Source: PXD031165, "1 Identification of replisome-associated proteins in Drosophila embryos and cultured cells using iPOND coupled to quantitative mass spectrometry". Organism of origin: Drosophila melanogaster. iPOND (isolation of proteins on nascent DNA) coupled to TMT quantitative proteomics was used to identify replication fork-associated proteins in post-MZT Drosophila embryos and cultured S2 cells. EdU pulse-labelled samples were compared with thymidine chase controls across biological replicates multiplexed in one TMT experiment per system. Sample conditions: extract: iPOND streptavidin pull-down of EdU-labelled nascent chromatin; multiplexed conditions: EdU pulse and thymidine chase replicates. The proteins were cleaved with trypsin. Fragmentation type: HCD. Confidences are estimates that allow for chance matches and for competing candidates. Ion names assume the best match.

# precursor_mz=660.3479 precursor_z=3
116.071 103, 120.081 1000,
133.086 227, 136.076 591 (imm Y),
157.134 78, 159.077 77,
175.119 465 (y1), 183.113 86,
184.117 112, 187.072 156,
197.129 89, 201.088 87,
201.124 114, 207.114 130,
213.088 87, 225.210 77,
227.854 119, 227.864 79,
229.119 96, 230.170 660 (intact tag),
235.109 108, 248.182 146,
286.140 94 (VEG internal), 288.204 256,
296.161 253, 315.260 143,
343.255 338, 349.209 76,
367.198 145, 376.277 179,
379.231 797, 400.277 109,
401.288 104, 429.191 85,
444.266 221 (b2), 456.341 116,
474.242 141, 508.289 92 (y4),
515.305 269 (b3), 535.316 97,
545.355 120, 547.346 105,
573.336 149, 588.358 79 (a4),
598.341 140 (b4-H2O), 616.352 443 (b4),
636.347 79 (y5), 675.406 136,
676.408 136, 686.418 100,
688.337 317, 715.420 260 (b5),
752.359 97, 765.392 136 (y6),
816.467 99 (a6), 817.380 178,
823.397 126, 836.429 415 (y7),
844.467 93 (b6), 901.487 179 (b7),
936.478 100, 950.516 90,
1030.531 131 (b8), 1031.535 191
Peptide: [TMT6plex]-VDATVEGELAEQYAVR
Assignment confidence: 99%
Elemental formula: C83[13C]4H140N21[15N]O30 | Monoisotopic mass: 1978.0210 Da | Explained intensity: 37% | Source protein: Protein disulfide-isomerase (Pdi, P54399) | Organism: Drosophila melanogaster | Measured neutral mass: 1978.022 Da | Residues whose order the peaks leave open: V1-D2, Y13-V15